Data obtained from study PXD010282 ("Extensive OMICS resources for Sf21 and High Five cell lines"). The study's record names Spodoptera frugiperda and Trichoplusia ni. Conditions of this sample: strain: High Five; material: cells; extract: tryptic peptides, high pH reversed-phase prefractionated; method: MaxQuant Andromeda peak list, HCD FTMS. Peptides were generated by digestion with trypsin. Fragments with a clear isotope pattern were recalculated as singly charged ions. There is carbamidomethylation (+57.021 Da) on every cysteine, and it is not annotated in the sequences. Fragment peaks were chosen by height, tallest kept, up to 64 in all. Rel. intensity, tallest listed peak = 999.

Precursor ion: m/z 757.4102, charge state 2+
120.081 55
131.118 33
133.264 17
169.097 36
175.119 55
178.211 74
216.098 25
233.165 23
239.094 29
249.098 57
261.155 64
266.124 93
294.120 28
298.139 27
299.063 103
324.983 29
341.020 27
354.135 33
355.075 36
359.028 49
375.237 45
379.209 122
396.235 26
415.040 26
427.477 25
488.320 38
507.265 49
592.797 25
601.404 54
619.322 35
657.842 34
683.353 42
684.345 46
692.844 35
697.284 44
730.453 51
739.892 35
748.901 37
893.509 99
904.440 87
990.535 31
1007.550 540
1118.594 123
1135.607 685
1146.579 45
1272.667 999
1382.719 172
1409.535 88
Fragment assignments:
175.119: y1 +R
375.237: y3 +LS
488.320: y4 +L
601.404: y5 +L
730.453: y6 +E
893.509: y7 +Y
1007.550: y8 +N
1135.607: y9 +Q
1272.667: y10 +H
379.209: b3 +IQH
507.265: b4 +Q
990.535: y8-NH3
1118.594: y9-NH3
1382.719: y11-H2O
748.901: precursor-NH3(2+)
266.124: internal-QH
Sequence: IQHQNYELLLSR (99%)
Modified residues: none
Monoisotopic mass: 1512.8049 Da
Precursor error: +0.6 ppm
Intensity explained: 70%
Bonds covered: 9 of 11
Residues the ladder does not order: I1-Q2, L10-S11